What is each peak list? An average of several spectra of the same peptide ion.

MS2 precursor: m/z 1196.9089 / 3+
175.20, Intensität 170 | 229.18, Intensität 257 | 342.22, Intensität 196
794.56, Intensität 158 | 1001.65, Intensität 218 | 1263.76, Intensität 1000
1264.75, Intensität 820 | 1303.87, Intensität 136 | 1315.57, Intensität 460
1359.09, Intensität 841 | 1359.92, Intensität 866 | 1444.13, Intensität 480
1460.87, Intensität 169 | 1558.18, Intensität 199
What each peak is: y7 (794.56) | y12 (1263.76) | y25²⁺ (1315.57) | y26²⁺ +S (1359.09) | y28²⁺ +GL (1444.13) | y29³⁺ +D (1001.65) | y30²⁺ +L (1558.18) | b2-H2O (229.18) | y12 M+1 (1264.75)
Best match: DMDLLDGLSSNTSISGHENTTHPSITAFQSATLK, probability 60%

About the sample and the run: The sample comes from Zea mays. Fragmentation used: HCD. Fragment tolerance: 0.5 m/z.